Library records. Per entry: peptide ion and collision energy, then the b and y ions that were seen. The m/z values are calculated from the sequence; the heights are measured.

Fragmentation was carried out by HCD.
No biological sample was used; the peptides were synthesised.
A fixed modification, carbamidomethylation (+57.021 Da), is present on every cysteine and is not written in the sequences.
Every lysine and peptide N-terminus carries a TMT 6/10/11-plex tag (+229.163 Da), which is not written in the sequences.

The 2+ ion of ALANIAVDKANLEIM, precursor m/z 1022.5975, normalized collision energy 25
-----
301.207;6 "b1"
414.291;9 "b2"
485.328;10 "b3"
599.371;6 "b4"
677.927;9 "b9++"
712.456;15 "b5"
713.445;14 "b10++"
770.467;16 "b11++"
783.493;8 "b6"
827.009;28 "b12++"
882.561;7 "b7"
891.530;73 "b13++"
948.072;100 "b14++"
997.588;19 "b8"
1047.607;17 "y7"
1162.634;6 "y8"
1261.702;4 "y9"
1332.740;7 "y10"
1425.883;1 "b10"
1445.823;2 "y11"
1559.866;2 "y12"
-----

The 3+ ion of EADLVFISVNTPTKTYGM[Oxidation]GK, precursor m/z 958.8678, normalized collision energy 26
-----
545.277;100 "b3"
728.915;50 "y9++"
757.429;50 "b5"
929.511;50 "y13++"
1059.587;50 "y15++"
1165.663;50 "y17++"
-----

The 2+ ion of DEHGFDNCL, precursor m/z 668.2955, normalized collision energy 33
-----
292.133;35 "y2"
334.664;40 "b4++"
345.197;21 "b1"
406.175;8 "y3"
408.198;19 "b5++"
465.711;83 "b6++"
474.240;28 "b2"
521.202;2 "y4"
522.733;100 "b7++"
602.748;60 "b8++"
611.299;47 "b3"
725.292;4 "y6"
815.389;23 "b5"
862.351;2 "y7"
930.415;33 "b6"
991.394;1 "y8"
1044.458;27 "b7"
-----

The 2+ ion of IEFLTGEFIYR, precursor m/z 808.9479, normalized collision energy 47
-----
175.119;97 "y1"
338.182;22 "y2"
343.254;56 "b1"
451.266;9 "y3"
472.297;100 "b2"
598.335;19 "y4"
619.365;64 "b3"
727.377;1 "y5"
732.449;26 "b4"
784.399;5 "y6"
833.497;10 "b5"
885.446;4 "y7"
890.518;16 "b6"
998.531;2 "y8"
1019.561;13 "b7"
1145.599;4 "y9"
1166.630;1 "b8"
1274.642;2 "y10"
-----